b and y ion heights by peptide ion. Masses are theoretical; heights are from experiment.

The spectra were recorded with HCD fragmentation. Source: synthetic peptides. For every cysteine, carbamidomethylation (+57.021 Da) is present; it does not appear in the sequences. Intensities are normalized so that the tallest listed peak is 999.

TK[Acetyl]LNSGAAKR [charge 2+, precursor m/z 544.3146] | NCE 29
175.119  130 [y1]
272.160  719 [b2]
303.214  30 [y2]
374.251  50 [y3]
385.245  190 [b3]
408.738  40 [y8^2]
493.791  210 [y9^2]
499.287  50 [b4]
502.310  120 [y5]
589.342  170 [y6]
703.385  579 [y7]
816.469  999 [y8]
986.574  20 [y9]

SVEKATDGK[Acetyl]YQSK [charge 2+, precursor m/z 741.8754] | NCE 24
147.113  60 [y1]
187.108  190 [b2]
234.145  190 [y2]
316.150  110 [b3]
362.203  120 [y3]
444.245  170 [b4]
515.282  380 [b5]
525.267  190 [y4]
584.304  430 [y10^2]
616.330  60 [b6]
648.825  829 [y11^2]
731.357  789 [b7]
752.394  999 [y6]
867.421  240 [y7]
958.484  180 [b9]
968.468  739 [y8]
1039.505  929 [y9]
1121.547  100 [b10]
1167.600  120 [y10]
1249.606  160 [b11]
1296.643  140 [y11]
1336.638  30 [b12]

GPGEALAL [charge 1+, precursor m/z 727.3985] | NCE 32
155.081  400 [b2]
203.139  170 [y2]
212.103  420 [b3]
341.146  999 [b4]
412.183  889 [b5]
525.267  779 [b6]
596.304  629 [b7]

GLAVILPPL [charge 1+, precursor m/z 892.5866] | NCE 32
171.113  20 [b2]
229.155  220 [y2]
242.150  120 [b3]
326.207  999 [y3]
341.218  300 [b4]
439.292  40 [y4]
454.302  240 [b5]
567.386  20 [b6]

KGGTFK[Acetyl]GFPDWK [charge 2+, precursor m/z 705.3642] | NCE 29
147.113  240 [y1]
186.124  20 [b2]
333.192  939 [y2]
448.219  30 [y3]
539.272  20 [b10^2]
545.272  310 [y4]
661.367  130 [b6]
718.388  30 [b7]
749.362  180 [y6]
865.457  470 [b8]
919.467  100 [y7]
1066.536  30 [y8]
1077.536  999 [b10]
1224.605  40 [y10]
1263.616  180 [b11]
1281.626  200 [y11]

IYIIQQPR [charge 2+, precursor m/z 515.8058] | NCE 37
175.119  60 [y1]
272.172  170 [y2]
277.155  559 [b2]
321.190  10 [y5^2]
390.239  50 [b3]
400.230  110 [y3]
528.289  430 [y4]
641.373  759 [y5]
754.457  999 [y6]
917.520  270 [y7]

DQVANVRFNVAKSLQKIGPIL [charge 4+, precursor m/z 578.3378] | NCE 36
132.102  140 [y1]
244.093  999 [b2]
245.186  30 [y2]
342.239  60 [y3]
343.161  100 [b3]
399.260  60 [y4]
548.858  90 [y10^2]
562.014  50 [y15^3]
584.377  30 [y11^2]
595.037  60 [y16^3]
633.051  140 [y17^3]
656.730  599 [y18^3]
689.753  549 [y19^3]
768.498  90 [y7]
881.582  50 [y8]
968.614  110 [y9]
984.591  10 [y18^2]
1096.709  30 [y10]

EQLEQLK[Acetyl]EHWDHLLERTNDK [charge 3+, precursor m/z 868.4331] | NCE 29
147.113  110 [y1]
258.108  789 [b2]
371.193  500 [b3]
563.304  450 [y9^2]
633.331  110 [y5]
713.857  90 [y11^2]
762.374  100 [y6]
782.387  330 [y12^2]
846.908  430 [y13^2]
875.458  310 [y7]
931.961  769 [y14^2]
988.503  899 [y15^2]
1052.532  509 [y16^2]
1117.053  999 [y17^2]
1125.601  380 [y9]
1173.595  929 [y18^2]

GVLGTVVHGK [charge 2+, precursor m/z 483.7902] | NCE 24
157.097  240 [b2]
204.134  90 [y2]
270.181  170 [b3]
320.692  20 [y6^2]
327.203  50 [b4]
341.193  100 [y3]
349.203  50 [y7^2]
405.745  999 [y8^2]
428.250  30 [b5]
440.262  90 [y4]
455.279  30 [y9^2]
527.319  20 [b6]
539.330  100 [y5]
626.387  10 [b7]
640.378  160 [y6]
697.399  769 [y7]
763.446  50 [b8]
810.483  460 [y8]

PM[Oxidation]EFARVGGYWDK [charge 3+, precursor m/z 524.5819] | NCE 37
147.113  999 [y1]
245.095  420 [b2]
262.140  939 [y2]
374.138  130 [b3]
374.676  90 [b6^2]
448.219  280 [y3]
481.232  160 [b9^2]
490.751  30 [y8^2]
521.206  40 [b4]
526.270  110 [y9^2]
562.763  100 [b10^2]
599.804  370 [y10^2]
611.282  60 [y4]
664.325  639 [y11^2]
668.304  80 [y5]
713.316  30 [b12^2]
725.325  190 [y6]
737.843  250 [y12^2]
824.394  110 [y7]
961.456  100 [b9]
980.495  80 [y8]
1051.532  70 [y9]
1124.519  110 [b10]
1198.600  130 [y10]
1310.599  30 [b11]

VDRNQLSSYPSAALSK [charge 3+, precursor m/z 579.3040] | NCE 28
147.113  30 [y1]
234.145  50 [y2]
307.156  110 [b5^2]
337.198  739 [y7^2]
347.229  50 [y3]
363.698  80 [b6^2]
371.204  10 [b3]
407.214  80 [b7^2]
418.266  50 [y4]
418.729  100 [y8^2]
450.730  40 [b8^2]
485.247  20 [b4]
489.303  50 [y5]
532.262  20 [b9^2]
576.335  140 [y6]
613.305  180 [b5]
673.388  999 [y7]
726.389  90 [b6]
813.421  50 [b7]
818.918  20 [y15^2]
836.451  60 [y8]
900.453  170 [b8]
923.483  110 [y9]
1010.515  110 [y10]
1063.517  100 [b9]

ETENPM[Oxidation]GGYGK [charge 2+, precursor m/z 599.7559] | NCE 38
147.113  120 [y1]
204.134  346 [y2]
231.098  213 [b2]
360.140  40 [b3]
363.168  453 [y7^2]
367.198  186 [y3]
424.219  160 [y4]
481.241  666 [y5]
628.276  200 [y6]
725.329  999 [y7]
839.372  146 [y8]
968.414  67 [y9]

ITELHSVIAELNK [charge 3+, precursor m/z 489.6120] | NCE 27
147.113  30 [y1]
215.139  100 [b2]
261.156  60 [y2]
341.182  20 [b6^2]
374.240  50 [y3]
503.282  40 [y4]
505.785  170 [y9^2]
562.327  110 [y10^2]
574.320  130 [y5]
626.848  260 [y11^2]
677.372  999 [y12^2]
681.357  10 [b6]
687.404  110 [y6]
780.425  50 [b7]
786.472  30 [y7]
873.504  80 [y8]
1010.563  20 [y9]
1093.589  10 [b10]